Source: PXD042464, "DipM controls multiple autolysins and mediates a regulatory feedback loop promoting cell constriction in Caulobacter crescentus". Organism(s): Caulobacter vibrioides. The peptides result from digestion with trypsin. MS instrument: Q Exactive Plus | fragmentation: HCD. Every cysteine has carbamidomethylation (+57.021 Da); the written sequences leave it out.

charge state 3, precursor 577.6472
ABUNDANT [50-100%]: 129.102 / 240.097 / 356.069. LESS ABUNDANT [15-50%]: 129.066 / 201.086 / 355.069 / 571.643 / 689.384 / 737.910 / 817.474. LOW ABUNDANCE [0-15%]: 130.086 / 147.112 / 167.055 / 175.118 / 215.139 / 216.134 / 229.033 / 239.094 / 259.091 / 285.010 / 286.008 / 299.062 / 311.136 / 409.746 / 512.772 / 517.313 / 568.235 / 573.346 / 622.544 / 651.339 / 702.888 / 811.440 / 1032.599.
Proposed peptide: QQAEEISKKLTEAGAK
How sure: 0.90
Formula: C73H127N21O27 | Precursor error: -0.7 ppm | Intensity explained: 54% | Bonds covered: 6 of 15 | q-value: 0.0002 | From protein: Large ribosomal subunit protein bL12 (rplL, B8GZW2) | Position in protein: 108-123 | Taxon: Caulobacter vibrioides | Residues the ladder does not order: A3-E5, S7-K8, L10-A15
Fragment annotation:
129.102 → y1-H2O
240.097 → b2-NH3
571.643 → parent-H2O^3
737.910 → y14^2
817.474 → y8
689.384 → y7
147.112 → y1
568.235 → b5-H2O
573.346 → y11^2
311.136 → b3-NH3
130.086 → y1-NH3
1032.599 → y10
512.772 → b9-H2O^2